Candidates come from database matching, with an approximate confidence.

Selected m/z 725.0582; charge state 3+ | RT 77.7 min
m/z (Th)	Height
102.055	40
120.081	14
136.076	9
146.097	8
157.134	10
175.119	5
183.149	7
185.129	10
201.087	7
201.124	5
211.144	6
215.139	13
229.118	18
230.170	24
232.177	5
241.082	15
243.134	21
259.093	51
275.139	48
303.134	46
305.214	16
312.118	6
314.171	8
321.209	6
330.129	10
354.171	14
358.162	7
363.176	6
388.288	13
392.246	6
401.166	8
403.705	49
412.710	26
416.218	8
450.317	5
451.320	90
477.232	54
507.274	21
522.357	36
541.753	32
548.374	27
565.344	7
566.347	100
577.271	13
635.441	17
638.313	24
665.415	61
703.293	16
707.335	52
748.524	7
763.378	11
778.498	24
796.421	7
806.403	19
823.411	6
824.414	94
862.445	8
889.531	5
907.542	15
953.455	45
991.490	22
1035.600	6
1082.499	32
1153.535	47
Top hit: (tmtpro)-SDMSVEEAIELVDK(tmtpro) 0.99
Modifications: a TMTpro tag on the N-terminus and a TMTpro tag on K14
Molecular formula: C81[13C]14H159N17[15N]4O33S
Monoisotopic mass: 2172.1481 Da
Cleavages seen: 12 of 13
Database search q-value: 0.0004
Neutral mass: 2172.153 Da
Peaks accounted for: 451.32 is y1, 566.35 is y2, 665.42 is y3, 778.50 is y4, 907.54 is y5, 392.25 is b1, 507.27 is b2, 638.31 is b3, 824.41 is b5, 953.46 is b6, 1082.50 is b7, 1153.54 is b8, 889.53 is y5-H2O, 707.34 is b4-H2O, 806.40 is b5-H2O, 796.42 is a5, 157.13 is AI-CO internal, 185.13 is AI internal, 201.09 is EA internal, 201.12 is VE-CO internal, 215.14 is IE-CO internal, 229.12 is VE internal, 241.08 is EE-H2O internal, 243.13 is IE internal, 259.09 is EE internal, 312.12 is EEA-H2O internal, 314.17 is EAI internal, 330.13 is EEA internal, 358.16 is VEE internal, 102.06 is E immonium, 305.21 is intact tag

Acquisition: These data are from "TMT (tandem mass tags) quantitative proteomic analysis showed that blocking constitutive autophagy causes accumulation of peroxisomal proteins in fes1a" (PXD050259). Organism of origin: Arabidopsis thaliana. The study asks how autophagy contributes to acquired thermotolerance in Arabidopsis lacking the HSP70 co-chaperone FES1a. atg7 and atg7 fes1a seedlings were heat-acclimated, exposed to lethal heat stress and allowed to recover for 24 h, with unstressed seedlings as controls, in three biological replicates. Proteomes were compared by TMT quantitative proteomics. Experimental condition: material: seedlings; medium: MS solid medium. Protein digestion was performed with trypsin. The instrument in this experiment was Q Exactive HF; ions were fragmented by HCD.